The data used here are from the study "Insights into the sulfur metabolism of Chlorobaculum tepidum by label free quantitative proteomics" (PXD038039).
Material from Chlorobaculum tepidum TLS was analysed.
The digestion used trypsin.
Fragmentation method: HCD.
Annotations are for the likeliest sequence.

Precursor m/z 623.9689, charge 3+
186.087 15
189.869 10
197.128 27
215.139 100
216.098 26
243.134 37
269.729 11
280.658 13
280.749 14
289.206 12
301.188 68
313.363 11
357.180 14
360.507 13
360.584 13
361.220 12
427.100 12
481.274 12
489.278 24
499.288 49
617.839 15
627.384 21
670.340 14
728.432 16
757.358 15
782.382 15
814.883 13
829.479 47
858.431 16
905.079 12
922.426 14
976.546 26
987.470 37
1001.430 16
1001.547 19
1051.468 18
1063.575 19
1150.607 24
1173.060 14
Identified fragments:
301.188  y3 +PGK
499.288  y5 +PT
627.384  y6 +K
728.432  y7 +T
829.479  y8 +T
976.546  y9 +F
1063.575  y10 +S
1150.607  y11 +S
757.358  y14^2 +TDM(ox)
243.134  b2 +LE
357.180  b3 +N
481.274  y5-H2O
215.139  a2
216.098  internal NT
First choice: LENTDM(ox)SSFTTKPTPGK (secure)
Mods: oxidation on M6; Theoretical neutral mass: 1868.8826 Da; Mass error: +1.2 ppm; Matched intensity: 55%; Cleavages seen: 10 of 16; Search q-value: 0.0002; Measured neutral mass: 1868.885 Da; Termini: one end was not made by the enzyme